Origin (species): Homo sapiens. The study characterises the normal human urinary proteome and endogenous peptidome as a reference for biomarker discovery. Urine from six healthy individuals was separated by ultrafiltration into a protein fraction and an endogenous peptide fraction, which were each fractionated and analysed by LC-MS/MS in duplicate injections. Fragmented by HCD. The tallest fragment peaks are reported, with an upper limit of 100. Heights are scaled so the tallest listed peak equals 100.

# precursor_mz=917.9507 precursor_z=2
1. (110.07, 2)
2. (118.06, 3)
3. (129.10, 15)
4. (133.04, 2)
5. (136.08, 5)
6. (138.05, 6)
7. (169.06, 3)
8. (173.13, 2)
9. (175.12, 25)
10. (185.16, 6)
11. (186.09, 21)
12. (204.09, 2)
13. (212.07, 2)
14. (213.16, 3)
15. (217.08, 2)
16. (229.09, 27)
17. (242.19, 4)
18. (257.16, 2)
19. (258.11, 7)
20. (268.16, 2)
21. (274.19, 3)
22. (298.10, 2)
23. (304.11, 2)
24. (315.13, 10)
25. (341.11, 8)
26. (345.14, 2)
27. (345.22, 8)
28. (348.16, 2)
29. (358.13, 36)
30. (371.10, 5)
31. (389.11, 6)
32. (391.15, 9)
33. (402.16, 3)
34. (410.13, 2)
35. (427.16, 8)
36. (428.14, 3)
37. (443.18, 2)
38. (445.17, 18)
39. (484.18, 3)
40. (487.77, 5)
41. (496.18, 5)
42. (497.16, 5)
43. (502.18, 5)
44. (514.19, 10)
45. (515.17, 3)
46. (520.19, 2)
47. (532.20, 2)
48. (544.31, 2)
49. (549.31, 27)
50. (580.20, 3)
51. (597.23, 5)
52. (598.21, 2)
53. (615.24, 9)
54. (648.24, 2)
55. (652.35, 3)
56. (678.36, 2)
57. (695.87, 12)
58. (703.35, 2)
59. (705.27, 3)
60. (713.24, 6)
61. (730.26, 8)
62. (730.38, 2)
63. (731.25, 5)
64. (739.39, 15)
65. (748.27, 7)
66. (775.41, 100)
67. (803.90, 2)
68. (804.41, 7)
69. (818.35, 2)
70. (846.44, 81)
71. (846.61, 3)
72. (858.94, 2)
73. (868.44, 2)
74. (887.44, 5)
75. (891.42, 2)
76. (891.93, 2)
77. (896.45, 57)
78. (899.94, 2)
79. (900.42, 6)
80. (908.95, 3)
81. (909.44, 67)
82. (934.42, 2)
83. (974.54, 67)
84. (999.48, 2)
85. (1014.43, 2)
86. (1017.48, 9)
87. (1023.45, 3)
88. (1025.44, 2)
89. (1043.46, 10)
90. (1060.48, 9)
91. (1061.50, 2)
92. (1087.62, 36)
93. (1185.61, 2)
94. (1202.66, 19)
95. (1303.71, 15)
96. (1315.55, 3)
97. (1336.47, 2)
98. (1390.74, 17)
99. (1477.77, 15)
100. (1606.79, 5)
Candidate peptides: {"(carb)-GQESSTDIKAPEGFAVR": "almost certain, 99%"}
Molecular formula: C77H123N23O29
Matched intensity: 73%
Bond coverage: 14 of 16
Protein: Complement C1r subcomponent-like protein (C1RL, Q9NZP8)
Location: 64-80
Protein's organism: Homo sapiens
Observed mass: 1833.887 Da
Order not shown by the fragments: G1-Q2, G13-F14
Identified fragments: 175.12: y1; 212.07: b2-NH3; 217.08: int ES; 229.09: b2; 242.19: int IK; 257.16: y2-NH3; 258.11: int QE; 274.19: y2; 304.11: int ESS; 341.11: b3-NH3; 345.14: int QES; 345.22: y3; 358.13: b3; 391.15: int SSTD; 427.16: b4-H2O; 428.14: b4-NH3; 445.17: b4; 487.77: y9²⁺; 514.19: b5-H2O; 515.17: b5-NH3; 532.20: b5; 544.31: y10²⁺; 549.31: y5; 615.24: b6-H2O; 652.35: y12²⁺; 678.36: y6; 695.87: y13²⁺; 730.26: b7-H2O; 730.38: y14-H2O²⁺; 731.25: b7-NH3; 739.39: y14²⁺; 748.27: b7; 775.41: y7; 803.90: y15²⁺; 846.44: y8; 858.94: y16-H2O²⁺; 908.95: parent-H2O²⁺; 909.44: parent-NH3²⁺; 974.54: y9; 1043.46: b10-NH3; 1060.48: b10; 1087.62: y10; 1202.66: y11; 1303.71: y12; 1390.74: y13; 1477.77: y14; 1606.79: y15